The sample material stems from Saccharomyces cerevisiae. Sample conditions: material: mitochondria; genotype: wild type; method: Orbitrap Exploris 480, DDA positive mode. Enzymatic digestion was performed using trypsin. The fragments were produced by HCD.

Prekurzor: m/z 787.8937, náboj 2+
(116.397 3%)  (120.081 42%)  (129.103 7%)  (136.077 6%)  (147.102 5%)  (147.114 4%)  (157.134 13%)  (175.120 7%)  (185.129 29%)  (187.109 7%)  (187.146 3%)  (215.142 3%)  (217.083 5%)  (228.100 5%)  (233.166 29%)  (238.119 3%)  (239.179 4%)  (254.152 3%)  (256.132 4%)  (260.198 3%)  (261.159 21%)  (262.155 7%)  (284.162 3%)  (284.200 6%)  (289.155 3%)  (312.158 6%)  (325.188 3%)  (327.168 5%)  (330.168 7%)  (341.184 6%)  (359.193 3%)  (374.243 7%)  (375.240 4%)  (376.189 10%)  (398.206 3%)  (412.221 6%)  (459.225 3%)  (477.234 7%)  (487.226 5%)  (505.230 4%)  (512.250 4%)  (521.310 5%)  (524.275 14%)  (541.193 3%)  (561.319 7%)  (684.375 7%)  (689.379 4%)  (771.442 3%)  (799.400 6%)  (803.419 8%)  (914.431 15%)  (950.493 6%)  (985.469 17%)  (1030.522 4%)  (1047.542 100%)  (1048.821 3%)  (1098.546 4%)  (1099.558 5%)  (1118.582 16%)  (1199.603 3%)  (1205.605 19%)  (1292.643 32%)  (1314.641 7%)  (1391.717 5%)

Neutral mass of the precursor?
1573.773 Da, found by subtracting 1.00728 from the m/z and multiplying the difference by 2.

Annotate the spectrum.
immonium F (120.081); a2 (233.166); b2 (261.159); y8 (985.469); y7 (914.431); b3 (376.189); y5 (684.375); y1-H2O (129.103); b11 (1314.641); y3 (374.243); b4 (477.234); internal LDT (330.168); y6 (799.400); internal LDT-H2O (312.158); immonium Y (136.077); y4 (521.310); y9 isotope (1099.558); y1 (147.114); y9 (1098.546); b4-H2O (459.225); internal N[Deamidated]DYF (541.193); y10 (1199.603)

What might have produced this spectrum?
FLDTLAN[Deamidated]DYFLNK
How sure: very strong
Close rivals: none close

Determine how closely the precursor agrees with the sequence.
Theory gives m/z 787.8905; the error is then +4.1 ppm.